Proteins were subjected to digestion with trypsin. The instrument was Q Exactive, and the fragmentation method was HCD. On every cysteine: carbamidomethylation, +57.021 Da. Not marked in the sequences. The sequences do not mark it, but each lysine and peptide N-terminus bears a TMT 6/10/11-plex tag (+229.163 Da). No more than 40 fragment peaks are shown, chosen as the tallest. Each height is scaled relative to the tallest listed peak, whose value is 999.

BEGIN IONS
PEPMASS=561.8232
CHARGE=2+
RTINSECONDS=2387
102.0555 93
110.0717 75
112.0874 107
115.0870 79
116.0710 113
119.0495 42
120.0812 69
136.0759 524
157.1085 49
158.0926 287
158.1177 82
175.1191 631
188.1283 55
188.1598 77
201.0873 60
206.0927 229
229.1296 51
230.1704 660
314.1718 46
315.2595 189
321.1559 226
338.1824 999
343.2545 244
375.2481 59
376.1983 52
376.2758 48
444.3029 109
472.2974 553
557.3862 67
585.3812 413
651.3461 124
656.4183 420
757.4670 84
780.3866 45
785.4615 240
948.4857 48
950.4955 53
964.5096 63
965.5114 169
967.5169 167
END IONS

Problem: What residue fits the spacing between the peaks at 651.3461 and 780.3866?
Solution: The step is 129.0405; glutamate (E) has residue mass 129.0426 and matches it.

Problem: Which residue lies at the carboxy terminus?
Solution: R (arginine).

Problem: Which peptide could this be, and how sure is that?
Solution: LELAQ[Deamidated]YR
Confidence: 99%

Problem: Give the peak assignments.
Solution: 175.1191 (y1 +R) | 338.1824 (y2 +Y) | 651.3461 (y5 +LAQ[Deamidated]) | 780.3866 (y6 +E) | 343.2545 (b1 +L) | 472.2974 (b2 +E) | 585.3812 (b3 +L) | 656.4183 (b4 +A) | 785.4615 (b5 +Q[Deamidated]) | 157.1085 (y1-H2O) | 158.0926 (y1-NH3) | 321.1559 (y2-NH3) | 315.2595 (a1) | 444.3029 (a2) | 557.3862 (a3) | 757.4670 (a5) | 201.0873 (internal AQ[Deamidated]) | 314.1718 (internal ELA) | 102.0555 (imm(E)) | 112.0874 (imm(R-NH3)) | 136.0759 (imm(Y)) | 230.1704 (cleaved tag)

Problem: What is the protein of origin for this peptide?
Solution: ATP synthase F(1) complex subunit alpha, mitochondrial (Atp5f1a, Q03265), residues 435 to 441 (other genes whose proteins hold it: 1).

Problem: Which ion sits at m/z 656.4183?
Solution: Assignment for m/z 656.4183: b4, i.e. the first 4 residues (LELA), charge 1+.

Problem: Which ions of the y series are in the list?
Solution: y1, y2, y5 and y6.